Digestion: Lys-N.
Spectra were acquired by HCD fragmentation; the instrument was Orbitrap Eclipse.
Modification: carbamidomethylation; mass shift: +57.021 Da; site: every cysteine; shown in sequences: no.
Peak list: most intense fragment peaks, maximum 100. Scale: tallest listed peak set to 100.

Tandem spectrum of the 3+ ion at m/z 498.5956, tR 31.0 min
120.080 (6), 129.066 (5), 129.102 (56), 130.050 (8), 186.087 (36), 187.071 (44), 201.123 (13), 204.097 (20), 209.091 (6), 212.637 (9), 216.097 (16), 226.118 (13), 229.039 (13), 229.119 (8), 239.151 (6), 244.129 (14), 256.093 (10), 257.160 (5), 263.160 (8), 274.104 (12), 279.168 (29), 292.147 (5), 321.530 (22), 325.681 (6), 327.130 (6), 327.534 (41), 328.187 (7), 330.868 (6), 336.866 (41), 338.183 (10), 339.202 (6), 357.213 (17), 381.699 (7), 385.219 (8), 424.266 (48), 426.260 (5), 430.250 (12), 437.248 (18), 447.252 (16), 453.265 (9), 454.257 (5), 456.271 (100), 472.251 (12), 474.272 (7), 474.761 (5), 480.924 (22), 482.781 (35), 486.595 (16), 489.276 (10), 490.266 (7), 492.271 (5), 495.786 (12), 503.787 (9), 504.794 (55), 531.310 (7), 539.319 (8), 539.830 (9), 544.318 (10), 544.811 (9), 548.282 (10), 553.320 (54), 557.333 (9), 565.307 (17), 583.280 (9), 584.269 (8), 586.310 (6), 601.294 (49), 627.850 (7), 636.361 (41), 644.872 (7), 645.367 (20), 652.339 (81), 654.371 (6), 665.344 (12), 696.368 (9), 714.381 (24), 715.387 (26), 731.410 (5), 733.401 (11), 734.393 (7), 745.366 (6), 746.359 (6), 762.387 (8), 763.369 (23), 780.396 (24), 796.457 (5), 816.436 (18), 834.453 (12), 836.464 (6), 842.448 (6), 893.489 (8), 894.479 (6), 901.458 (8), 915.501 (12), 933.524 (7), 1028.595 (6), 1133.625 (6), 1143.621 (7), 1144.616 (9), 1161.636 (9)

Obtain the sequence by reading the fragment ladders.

The neutral mass calculated from the precursor m/z 498.5956 and charge 3+ is 1492.765 Da.

y series, reading in from the C-terminus, initial value water plus a proton (19.018):
y2 338.183: +319.165 = possibly R + Y (order not shown)
y3 437.248: +99.065 = V
y4 565.307: +128.059 = Q
y5 652.339: +87.032 = S
y6 780.396: +128.057 = Q
y7 893.489: +113.093 = L/I
Delta mass, final y ion to intact peptide (MH+): 600.28 = a gap (residues unknown)

In the b series, reading runs from the N-terminus and begins at a proton (1.007):
b2 257.160: +256.153 = possibly K + Q (order not shown)
b3 385.219: +128.059 = Q
b4 472.251: +87.032 = S
b5 601.294: +129.043 = E
b6 714.381: +113.087 = L/I
b7 842.448: +128.067 = Q

What the steps support is <256.153>QSELQSQV<319.165>; they leave the rest open. Any L could be I.

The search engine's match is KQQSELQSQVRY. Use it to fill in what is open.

256.153 = KQ (calculated 256.154)
319.165 = RY (calculated 319.164)
The whole peptide comes to 1492.763 Da, against 1492.765 measured.

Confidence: confident
Assigned peaks:
- y2, 338.183
- y3, 437.248
- y4, 565.307
- y5, 652.339
- y6, 780.396
- y7, 893.489
- y7²⁺, 447.252
- b2, 257.160
- b3, 385.219
- b4, 472.251
- b5, 601.294
- b6, 714.381
- b7, 842.448
- y4-NH3, 548.282
- y6-H2O, 762.387
- y6-NH3, 763.369
- y6-H2O²⁺, 381.699
- b2-H2O, 239.151
- b2-H2O²⁺, 120.080
- b5-H2O, 583.280
- b5-NH3, 584.269
- b5-H2O²⁺, 292.147
- b6-H2O, 696.368